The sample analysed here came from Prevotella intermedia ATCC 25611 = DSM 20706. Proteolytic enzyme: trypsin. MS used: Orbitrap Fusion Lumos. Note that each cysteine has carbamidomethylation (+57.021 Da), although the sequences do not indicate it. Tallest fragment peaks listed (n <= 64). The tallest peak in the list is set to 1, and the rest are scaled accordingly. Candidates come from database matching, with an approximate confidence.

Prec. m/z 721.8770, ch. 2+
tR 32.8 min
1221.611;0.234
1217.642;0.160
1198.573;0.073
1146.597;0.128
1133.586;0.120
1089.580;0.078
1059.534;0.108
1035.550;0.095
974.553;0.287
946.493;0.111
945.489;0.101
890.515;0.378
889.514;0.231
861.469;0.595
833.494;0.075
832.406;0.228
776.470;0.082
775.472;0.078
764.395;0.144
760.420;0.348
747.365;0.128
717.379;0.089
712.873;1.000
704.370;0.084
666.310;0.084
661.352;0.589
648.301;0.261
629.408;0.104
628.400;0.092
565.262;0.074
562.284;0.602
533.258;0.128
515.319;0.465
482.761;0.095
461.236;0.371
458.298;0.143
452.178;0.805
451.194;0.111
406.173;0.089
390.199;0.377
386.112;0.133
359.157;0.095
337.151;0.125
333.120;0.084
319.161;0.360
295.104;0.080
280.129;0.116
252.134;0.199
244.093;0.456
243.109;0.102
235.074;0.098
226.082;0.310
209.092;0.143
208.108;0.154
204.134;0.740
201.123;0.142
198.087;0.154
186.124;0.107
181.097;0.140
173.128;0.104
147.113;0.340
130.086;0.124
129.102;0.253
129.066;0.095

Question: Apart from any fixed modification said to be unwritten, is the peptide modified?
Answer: Nope.

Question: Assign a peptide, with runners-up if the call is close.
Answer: {"QPAGDLTVVTAADGK": "99%"}

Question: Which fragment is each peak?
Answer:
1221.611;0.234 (b_13-18)
1217.642;0.160 (y_13)
1198.573;0.073 (?)
1146.597;0.128 (y_12)
1133.586;0.120 (?)
1089.580;0.078 (y_11)
1059.534;0.108 (?)
1035.550;0.095 (b_11-18)
974.553;0.287 (y_10)
946.493;0.111 (?)
945.489;0.101 (?)
890.515;0.378 (?)
889.514;0.231 (?)
861.469;0.595 (y_9)
833.494;0.075 (?)
832.406;0.228 (?)
776.470;0.082 (?)
775.472;0.078 (?)
764.395;0.144 (b_8-18)
760.420;0.348 (y_8)
747.365;0.128 (?)
717.379;0.089 (?)
712.873;1.000 (prec-18^2)
704.370;0.084 (?)
666.310;0.084 (b_7-17)
661.352;0.589 (y_7)
648.301;0.261 (?)
629.408;0.104 (?)
628.400;0.092 (?)
565.262;0.074 (b_6-17)
562.284;0.602 (y_6)
533.258;0.128 (?)
515.319;0.465 (?)
482.761;0.095 (?)
461.236;0.371 (y_5)
458.298;0.143 (?)
452.178;0.805 (b_5-17)
451.194;0.111 (b_5-18)
406.173;0.089 (?)
390.199;0.377 (y_4)
386.112;0.133 (?)
359.157;0.095 (internal TAAD)
337.151;0.125 (b_4-17)
333.120;0.084 (?)
319.161;0.360 (y_3)
295.104;0.080 (?)
280.129;0.116 (b_3-17)
252.134;0.199 (?)
244.093;0.456 (internal AGD)
243.109;0.102 (?)
235.074;0.098 (?)
226.082;0.310 (?)
209.092;0.143 (b_2-17)
208.108;0.154 (b_2-18)
204.134;0.740 (y_2)
201.123;0.142 (internal TV)
198.087;0.154 (?)
186.124;0.107 (y_2-18)
181.097;0.140 (?)
173.128;0.104 (internal TV-28)
147.113;0.340 (y_1)
130.086;0.124 (y_1-17)
129.102;0.253 (y_1-18)
129.066;0.095 (internal AG)

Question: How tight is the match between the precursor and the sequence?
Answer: m/z (calc) = 721.8779; error = -1.3 ppm.

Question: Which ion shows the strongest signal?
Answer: The identity of the m/z 712.873 peak is prec-18^2: the whole peptide after loss of water.